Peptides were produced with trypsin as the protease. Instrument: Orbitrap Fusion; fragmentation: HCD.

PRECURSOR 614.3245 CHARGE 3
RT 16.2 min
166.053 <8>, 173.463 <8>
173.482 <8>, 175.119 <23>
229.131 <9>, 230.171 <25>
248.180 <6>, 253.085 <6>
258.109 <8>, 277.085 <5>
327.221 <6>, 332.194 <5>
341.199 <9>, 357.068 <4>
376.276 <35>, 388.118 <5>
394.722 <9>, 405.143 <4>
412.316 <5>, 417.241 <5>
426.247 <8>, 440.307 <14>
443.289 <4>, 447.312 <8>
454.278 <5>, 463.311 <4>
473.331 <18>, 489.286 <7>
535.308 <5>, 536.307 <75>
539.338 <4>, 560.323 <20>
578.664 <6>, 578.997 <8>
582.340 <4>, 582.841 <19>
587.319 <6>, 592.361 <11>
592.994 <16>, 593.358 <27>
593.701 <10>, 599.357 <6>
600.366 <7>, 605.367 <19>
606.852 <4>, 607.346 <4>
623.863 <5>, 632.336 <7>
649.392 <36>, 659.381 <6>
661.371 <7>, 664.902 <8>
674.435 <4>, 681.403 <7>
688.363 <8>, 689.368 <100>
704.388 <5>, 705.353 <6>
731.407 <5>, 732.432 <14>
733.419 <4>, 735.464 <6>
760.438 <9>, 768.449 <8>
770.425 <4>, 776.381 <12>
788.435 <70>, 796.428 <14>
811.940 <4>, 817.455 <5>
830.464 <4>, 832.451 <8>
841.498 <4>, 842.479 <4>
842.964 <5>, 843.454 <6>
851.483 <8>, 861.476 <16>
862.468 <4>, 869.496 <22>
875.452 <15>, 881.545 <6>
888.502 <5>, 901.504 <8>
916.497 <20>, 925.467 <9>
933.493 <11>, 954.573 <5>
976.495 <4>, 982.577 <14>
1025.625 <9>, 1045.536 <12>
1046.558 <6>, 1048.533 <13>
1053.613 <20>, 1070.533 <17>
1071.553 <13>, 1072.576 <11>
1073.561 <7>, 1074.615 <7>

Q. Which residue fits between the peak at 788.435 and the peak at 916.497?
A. Gap 128.062: glutamine (Q), residue mass 128.059.

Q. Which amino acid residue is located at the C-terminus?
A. K, lysine.

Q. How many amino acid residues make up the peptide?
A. Peptide length = 12 residues.

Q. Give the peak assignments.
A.
376.276	y(1)
536.307	y(2)
649.392	y(3)
796.428	y(4)
925.467	y(5)
705.353	y(10)(2+)
489.286	b(3)
560.323	b(4)
689.368	b(5)
788.435	b(6)
916.497	b(7)
1045.536	b(8)
732.432	y(4)-64
861.476	y(5)-64
770.425	b(6)-18
661.371	a(5)
760.438	a(6)
888.502	a(7)
592.994	precursor-64(3+)
258.109	internal-GAE
405.143	internal-QEM[Oxidation]
230.171	cleaved tag

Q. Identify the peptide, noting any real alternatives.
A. [TMT6plex]-TTGAEVQEM[Oxidation]IC[Carbamidomethyl]K[TMT6plex]
Certainty: high, 99%

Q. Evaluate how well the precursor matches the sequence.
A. The mass error is +2.2 ppm, as the calculated m/z is 614.3231.